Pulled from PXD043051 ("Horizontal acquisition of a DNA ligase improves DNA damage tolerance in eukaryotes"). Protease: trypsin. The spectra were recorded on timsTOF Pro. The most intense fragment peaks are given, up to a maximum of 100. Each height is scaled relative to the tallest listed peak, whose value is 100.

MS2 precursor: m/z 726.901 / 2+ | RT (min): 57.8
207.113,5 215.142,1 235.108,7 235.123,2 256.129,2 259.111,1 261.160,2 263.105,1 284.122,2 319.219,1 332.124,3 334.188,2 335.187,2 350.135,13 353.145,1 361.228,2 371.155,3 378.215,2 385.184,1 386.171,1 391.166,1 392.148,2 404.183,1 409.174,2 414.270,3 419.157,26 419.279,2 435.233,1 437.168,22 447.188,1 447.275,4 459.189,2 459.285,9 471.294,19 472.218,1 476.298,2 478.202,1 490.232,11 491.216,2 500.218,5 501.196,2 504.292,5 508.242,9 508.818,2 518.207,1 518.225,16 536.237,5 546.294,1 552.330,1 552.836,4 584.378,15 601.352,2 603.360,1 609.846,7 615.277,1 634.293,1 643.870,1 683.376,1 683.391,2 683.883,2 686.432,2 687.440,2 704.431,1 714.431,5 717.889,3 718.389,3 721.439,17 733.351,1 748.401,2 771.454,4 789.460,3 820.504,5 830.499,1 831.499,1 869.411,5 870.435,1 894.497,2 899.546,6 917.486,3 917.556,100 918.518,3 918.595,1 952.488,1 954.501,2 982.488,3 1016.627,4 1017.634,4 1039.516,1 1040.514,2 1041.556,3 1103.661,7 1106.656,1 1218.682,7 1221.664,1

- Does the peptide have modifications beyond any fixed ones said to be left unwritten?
  No modifications to list.

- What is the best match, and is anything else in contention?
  {"SFDSVPVHLGPLGK": 0.99}

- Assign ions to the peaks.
  - a2, 207.113
- b2, 235.108
- int FD, 263.105
- b3-H2O, 332.124
- int PVH, 334.188
- b3, 350.135
- y7(2+), 361.228
- a4, 409.174
- y4, 414.270
- b4-H2O, 419.157
- b4, 437.168
- int PVHL, 447.275
- y9(2+), 459.285
- y5, 471.294
- int PVHLG, 504.292
- a5, 508.242
- y10(2+), 508.818
- b5-H2O, 518.225
- b5, 536.237
- y11(2+), 552.330
- y6, 584.378
- y12(2+), 609.846
- b6-H2O, 615.277
- y13(2+), 683.376
- prec-H2O(2+), 717.889
- prec-NH3(2+), 718.389
- y7, 721.439
- y8, 820.504
- b8, 869.411
- y9, 917.556
- a9, 954.501
- b9, 982.488
- y10, 1016.627
- y10 13C, 1017.634
- b10, 1039.516
- y11, 1103.661
- y12, 1218.682